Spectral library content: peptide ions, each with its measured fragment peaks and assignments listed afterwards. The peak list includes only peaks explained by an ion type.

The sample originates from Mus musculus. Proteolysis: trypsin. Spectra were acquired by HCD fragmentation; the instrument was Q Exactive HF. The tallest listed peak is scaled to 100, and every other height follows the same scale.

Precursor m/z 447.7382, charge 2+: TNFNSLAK
120.081 88 imm(F)
129.102 100 y1-H2O
130.086 61 y1-NH3
147.113 99 y1
188.104 6 a2
198.087 5 b2-H2O
199.072 18 b2-NH3
200.140 7 y2-H2O
201.123 23 y2-NH3
216.097 53 b2
218.150 42 y2
258.145 7 y5-NH3²⁺
315.169 7 internal-NSL
331.141 6 internal-FNS-H2O
331.194 8 y6-H2O²⁺
331.237 8 y3
349.150 7 internal-FNS
418.269 31 y4
515.280 7 y5-NH3
532.314 32 y5
679.379 81 y6
776.392 31 y7-NH3
793.419 26 y7
Certainty: 99%